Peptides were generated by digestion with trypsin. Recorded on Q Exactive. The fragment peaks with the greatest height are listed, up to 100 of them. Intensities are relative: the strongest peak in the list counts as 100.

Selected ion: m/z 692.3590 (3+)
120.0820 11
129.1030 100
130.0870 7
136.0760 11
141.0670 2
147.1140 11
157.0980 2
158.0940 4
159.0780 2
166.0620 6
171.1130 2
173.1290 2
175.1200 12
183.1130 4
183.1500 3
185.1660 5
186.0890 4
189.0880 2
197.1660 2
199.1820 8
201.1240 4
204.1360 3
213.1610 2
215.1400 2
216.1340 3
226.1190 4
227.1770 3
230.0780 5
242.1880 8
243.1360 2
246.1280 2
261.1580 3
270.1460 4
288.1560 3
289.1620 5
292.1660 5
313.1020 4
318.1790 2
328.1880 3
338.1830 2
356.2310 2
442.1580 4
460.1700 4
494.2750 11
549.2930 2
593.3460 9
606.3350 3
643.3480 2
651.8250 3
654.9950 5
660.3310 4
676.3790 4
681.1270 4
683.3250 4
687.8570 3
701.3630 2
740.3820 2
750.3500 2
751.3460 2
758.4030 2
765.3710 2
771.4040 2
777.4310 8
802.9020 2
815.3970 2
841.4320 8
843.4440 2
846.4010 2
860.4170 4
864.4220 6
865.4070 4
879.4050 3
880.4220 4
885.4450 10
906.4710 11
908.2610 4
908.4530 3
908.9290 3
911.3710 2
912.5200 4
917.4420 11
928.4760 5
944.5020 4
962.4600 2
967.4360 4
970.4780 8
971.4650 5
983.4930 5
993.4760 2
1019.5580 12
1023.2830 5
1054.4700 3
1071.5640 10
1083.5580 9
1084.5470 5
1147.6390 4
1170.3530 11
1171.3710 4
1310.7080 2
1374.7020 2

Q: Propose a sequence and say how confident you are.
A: {"LKNDTEYKLETM(+15.99)VGVYR": "99%"}

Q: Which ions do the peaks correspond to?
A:
  175.1200 y1
  338.1830 y2
  494.2750 y4
  593.3460 y5
  740.3820 y6
  841.4320 y7
  970.4780 y8
  1083.5580 y9
  606.3350 y10^2
  1374.7020 y11
  687.8570 y11^2
  802.9020 y13^2
  860.4170 y14^2
  917.4420 y15^2
  242.1880 b2
  356.2310 b3
  701.3630 b6
  864.4220 b7
  158.0940 y1-NH3
  676.3790 y6-CH4SO
  777.4310 y7-CH4SO
  906.4710 y8-CH4SO
  1019.5580 y9-CH4SO
  885.4450 y15-CH4SO^2
  908.4530 y15-H2O^2
  908.9290 y15-NH3^2
  683.3250 b6-H2O
  846.4010 b7-H2O
  460.1700 internal NDTE
  136.0760 imm Y

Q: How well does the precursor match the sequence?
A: Error +7.1 ppm vs. calculated m/z 692.3541.